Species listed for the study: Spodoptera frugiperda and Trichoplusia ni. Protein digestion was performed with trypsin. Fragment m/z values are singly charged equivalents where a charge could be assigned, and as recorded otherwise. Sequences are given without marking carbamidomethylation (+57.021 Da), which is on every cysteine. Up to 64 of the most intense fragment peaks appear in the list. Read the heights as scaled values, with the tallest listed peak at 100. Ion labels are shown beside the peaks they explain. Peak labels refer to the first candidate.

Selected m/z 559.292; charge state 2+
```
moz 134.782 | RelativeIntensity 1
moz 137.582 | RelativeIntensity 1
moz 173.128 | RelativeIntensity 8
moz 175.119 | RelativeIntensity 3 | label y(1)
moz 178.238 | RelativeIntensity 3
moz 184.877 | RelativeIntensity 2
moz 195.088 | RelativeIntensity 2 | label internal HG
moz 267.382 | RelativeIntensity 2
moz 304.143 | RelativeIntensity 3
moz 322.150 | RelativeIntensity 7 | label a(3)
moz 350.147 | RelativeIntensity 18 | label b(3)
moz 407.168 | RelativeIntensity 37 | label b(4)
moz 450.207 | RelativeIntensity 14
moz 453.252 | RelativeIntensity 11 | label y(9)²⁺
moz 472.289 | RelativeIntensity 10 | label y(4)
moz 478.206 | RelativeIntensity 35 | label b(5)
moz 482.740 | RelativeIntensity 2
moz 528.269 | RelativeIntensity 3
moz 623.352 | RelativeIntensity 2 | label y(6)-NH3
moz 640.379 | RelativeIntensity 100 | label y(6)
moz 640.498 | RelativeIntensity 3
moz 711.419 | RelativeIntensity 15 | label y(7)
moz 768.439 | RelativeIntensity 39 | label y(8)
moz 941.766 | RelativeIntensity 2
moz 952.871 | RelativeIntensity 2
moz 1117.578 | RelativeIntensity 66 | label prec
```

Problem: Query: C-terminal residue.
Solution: Arginine (R)

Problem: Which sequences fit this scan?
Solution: [-17.0265]-QTHGAPAPVTR
Probability correct: 99%

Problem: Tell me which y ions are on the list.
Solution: y1, y4, y6, y7, y8 and y9.